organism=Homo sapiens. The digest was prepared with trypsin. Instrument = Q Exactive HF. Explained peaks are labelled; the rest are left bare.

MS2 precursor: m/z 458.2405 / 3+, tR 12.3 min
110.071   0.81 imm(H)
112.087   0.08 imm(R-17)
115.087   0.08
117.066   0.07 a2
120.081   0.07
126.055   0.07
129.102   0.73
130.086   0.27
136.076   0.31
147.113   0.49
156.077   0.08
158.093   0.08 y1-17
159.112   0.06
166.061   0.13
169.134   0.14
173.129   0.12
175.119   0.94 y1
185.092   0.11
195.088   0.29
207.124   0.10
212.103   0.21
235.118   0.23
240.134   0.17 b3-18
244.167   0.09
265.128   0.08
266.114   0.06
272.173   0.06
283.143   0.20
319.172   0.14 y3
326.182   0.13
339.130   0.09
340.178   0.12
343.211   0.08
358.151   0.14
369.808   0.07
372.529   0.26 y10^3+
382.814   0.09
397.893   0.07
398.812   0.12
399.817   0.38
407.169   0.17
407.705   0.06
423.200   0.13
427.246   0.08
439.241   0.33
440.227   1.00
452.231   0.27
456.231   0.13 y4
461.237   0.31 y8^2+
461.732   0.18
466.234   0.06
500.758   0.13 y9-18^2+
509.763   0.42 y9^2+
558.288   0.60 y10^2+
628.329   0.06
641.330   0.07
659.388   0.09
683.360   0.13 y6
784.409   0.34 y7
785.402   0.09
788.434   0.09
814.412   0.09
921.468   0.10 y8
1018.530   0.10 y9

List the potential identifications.
GSLPPHTQVHGSR (prob. 0.99)